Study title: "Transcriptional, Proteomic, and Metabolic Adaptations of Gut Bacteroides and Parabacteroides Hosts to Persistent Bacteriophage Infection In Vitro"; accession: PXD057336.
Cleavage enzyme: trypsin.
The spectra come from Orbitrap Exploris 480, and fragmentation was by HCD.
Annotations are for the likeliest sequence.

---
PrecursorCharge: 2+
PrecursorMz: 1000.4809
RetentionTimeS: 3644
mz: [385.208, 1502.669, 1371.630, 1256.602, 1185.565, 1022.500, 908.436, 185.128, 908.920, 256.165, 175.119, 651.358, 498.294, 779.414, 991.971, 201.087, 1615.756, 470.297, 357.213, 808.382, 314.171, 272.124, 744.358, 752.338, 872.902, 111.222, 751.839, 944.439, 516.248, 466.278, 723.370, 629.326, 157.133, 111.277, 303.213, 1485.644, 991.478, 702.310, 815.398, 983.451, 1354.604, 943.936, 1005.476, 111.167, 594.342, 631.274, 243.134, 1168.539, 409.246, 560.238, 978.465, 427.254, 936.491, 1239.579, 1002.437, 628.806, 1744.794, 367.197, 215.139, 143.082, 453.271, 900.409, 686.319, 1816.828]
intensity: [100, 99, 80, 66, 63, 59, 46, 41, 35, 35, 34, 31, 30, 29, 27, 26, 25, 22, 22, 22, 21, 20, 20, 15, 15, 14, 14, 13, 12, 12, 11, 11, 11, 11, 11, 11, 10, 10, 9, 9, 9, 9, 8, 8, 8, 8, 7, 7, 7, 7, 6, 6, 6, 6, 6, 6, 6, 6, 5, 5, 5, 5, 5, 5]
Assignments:
mz,ion
175.119,y1 +R
303.213,y2 +K
466.278,y3 +Y
594.342,y5 +GA
651.358,y6 +G
779.414,y7 +Q
1022.500,y9 +NE
1185.565,y10 +Y
1256.602,y11 +A
628.806,y11^2+
1371.630,y12 +D
686.319,y12^2+
1502.669,y13 +M
751.839,y13^2+
1615.756,y14 +I
808.382,y14^2+
1744.794,y15 +E
872.902,y15^2+
943.936,y17^2+ +AA
185.128,b2 +LA
256.165,b3 +A
385.208,b4 +E
498.294,b5 +I
744.358,b7 +MD
815.398,b8 +A
978.465,b9 +Y
1005.476,y9-NH3
1168.539,y10-NH3
1239.579,y11-NH3
1354.604,y12-NH3
1485.644,y13-NH3
367.197,b4-H2O
157.133,a2
357.213,a4
470.297,a5
991.478,p-H2O^2+
991.971,p-NH3^2+
143.082,internal AA
201.087,internal AE
215.139,internal EI-CO
243.134,internal EI
272.124,internal AAE
314.171,internal AEI
752.338,y13^2+ iso1
944.439,y17^2+ iso1
ID: LAAEIMDAYNEQGGAYKR, very high
Precursor error: +0.2 ppm
Intensity explained: 83%
Bond coverage: 15 of 17
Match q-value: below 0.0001
Organism: Bacteroides intestinalis
Stretches of unproven order: N10-E11, G14-A15